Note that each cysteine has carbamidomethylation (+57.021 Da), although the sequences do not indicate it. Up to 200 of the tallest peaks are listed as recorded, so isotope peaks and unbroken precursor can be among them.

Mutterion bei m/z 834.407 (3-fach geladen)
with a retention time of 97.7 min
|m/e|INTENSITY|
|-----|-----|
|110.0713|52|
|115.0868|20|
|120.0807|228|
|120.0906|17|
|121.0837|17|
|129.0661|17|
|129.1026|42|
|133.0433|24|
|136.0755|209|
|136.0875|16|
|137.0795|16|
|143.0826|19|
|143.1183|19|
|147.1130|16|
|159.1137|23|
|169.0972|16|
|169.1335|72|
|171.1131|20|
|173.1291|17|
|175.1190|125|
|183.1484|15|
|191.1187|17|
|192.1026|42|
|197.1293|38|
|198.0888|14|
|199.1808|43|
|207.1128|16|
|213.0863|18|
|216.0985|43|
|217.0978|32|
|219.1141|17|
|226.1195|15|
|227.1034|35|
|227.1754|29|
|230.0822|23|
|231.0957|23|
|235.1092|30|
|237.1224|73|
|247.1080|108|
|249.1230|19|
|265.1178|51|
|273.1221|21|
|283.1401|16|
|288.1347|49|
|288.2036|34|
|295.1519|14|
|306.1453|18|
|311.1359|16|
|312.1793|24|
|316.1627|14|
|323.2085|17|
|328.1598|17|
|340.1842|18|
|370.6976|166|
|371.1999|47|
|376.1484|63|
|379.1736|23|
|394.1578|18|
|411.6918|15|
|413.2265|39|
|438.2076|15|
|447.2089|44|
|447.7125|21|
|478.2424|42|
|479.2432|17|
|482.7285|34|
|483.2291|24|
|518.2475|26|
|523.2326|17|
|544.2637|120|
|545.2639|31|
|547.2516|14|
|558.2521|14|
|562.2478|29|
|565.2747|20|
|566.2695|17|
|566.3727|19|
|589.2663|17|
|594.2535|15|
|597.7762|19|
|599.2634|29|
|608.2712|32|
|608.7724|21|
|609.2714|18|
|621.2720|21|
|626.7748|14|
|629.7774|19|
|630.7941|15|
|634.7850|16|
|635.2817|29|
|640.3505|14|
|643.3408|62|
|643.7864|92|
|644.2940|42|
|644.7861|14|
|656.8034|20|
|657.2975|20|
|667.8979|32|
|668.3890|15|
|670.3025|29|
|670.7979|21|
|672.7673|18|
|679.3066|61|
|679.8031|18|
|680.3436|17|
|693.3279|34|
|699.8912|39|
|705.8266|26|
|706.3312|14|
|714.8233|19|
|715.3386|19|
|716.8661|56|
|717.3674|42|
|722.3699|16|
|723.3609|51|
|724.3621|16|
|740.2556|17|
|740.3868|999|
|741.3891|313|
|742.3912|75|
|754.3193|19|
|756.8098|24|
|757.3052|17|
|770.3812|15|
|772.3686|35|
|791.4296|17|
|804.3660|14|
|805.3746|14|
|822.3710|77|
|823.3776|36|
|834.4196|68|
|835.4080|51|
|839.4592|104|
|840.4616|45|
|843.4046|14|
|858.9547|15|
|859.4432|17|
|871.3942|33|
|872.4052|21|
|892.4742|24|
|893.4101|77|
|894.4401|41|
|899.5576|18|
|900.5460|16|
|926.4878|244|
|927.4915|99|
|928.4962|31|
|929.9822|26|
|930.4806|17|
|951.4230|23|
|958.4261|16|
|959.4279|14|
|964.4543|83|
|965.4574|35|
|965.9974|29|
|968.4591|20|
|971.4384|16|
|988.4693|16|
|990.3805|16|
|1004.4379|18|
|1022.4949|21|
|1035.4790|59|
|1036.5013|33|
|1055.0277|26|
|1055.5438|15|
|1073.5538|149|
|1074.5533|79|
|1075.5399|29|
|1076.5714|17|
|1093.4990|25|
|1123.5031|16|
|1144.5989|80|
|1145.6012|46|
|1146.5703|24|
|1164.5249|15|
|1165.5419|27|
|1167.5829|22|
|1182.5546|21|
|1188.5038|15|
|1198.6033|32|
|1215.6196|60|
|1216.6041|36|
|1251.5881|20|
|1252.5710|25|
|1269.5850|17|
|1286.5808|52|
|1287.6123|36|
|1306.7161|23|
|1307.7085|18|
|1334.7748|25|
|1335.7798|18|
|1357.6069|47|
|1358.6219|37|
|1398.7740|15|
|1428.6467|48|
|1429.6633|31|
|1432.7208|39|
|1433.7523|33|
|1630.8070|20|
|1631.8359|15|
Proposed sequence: YTEPGSHVSQEAAAFSVPVMTHR
Confidence: very likely, 90%
PTMs: none
Chemical formula: C109H165N31O35S
Share of listed intensity explained: 64%
Backbone bonds with an ion: 16 of 22
Protein match: Collagen alpha-1(XV) chain (COL15A1, P39059)
Measured neutral mass: 2500.199 Da
Stretches of unproven order: Y1-T2, P4-V8, Q10-E11
Fragment ions: 110.0713 -> Imm-H | 115.0868 -> internal-AA-CO | 120.0807 -> Imm-F | 121.0837 -> Imm-F iso1 | 136.0755 -> Imm-Y | 137.0795 -> Imm-Y iso1 | 143.0826 -> internal-AA | 169.1335 -> internal-VP-CO | 175.1190 -> y1 | 191.1187 -> internal-AF-CO | 197.1293 -> internal-VP | 198.0888 -> internal-SQ-H2O | 207.1128 -> y3++ | 213.0863 -> internal-TE-H2O | 216.0985 -> internal-SQ | 217.0978 -> internal-FS-H2O | 219.1141 -> internal-AF | 227.1034 -> internal-EP | 231.0957 -> internal-TE | 235.1092 -> internal-FS | 237.1224 -> a2 | 247.1080 -> b2-H2O | 265.1178 -> b2 | 288.1347 -> internal-AFS-H2O | 295.1519 -> y2-NH3 | 306.1453 -> internal-AFS | 312.1793 -> y2 | 370.6976 -> y6++ | 371.1999 -> y6++ iso1 | 376.1484 -> b3-H2O | 379.1736 -> internal-PGSH | 394.1578 -> b3 | 413.2265 -> y3 | 478.2424 -> internal-PGSHV | 479.2432 -> internal-PGSHV iso1 | 544.2637 -> y4 | 545.2639 -> y4 iso1 | 565.2747 -> internal-PGSHVS | 599.2634 -> b11-H2O++ | 608.2712 -> b11++ | 608.7724 -> b11++ iso1 | 609.2714 -> b11++ iso2 | 634.7850 -> b12-H2O++ | 635.2817 -> b12-NH3++ | 643.3408 -> y5 | 643.7864 -> b12++ | 644.2940 -> b12++ iso1 | 670.3025 -> b13-H2O++ | 670.7979 -> b13-H2O++ iso1 | 679.3066 -> b13++ | 679.8031 -> b13++ iso1 | 705.8266 -> b14-H2O++ | 706.3312 -> b14-H2O++ iso1 | 714.8233 -> b14++ | 722.3699 -> y6-H2O | 723.3609 -> y6-NH3 | 724.3621 -> y6-NH3 iso1 | 740.3868 -> y6 | 741.3891 -> y6 iso1 | 742.3912 -> y6 iso2 | 754.3193 -> b7-H2O | 839.4592 -> y7 | 840.4616 -> y7 iso1 | 843.4046 -> a8 | 871.3942 -> b8 | 872.4052 -> b8 iso1 | 926.4878 -> y8 | 927.4915 -> y8 iso1 | 928.4962 -> y8 iso2 | 958.4261 -> b9 | 959.4279 -> b9 iso1 | 1055.5438 -> y9-H2O | 1073.5538 -> y9 | 1074.5533 -> y9 iso1 | 1144.5989 -> y10 | 1145.6012 -> y10 iso1 | 1198.6033 -> y11-NH3 | 1215.6196 -> y11 | 1286.5808 -> b12 | 1357.6069 -> b13 | 1358.6219 -> b13 iso1 | 1428.6467 -> b14 | 1630.8070 -> y15

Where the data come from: Sample organism: Homo sapiens. Experimental condition: material: urine; method: Orbitrap Exploris 480, FAIMS 3 compensation voltages, 180 min gradient. The peptides result from digestion with trypsin. Tandem mass spectra were obtained by HCD.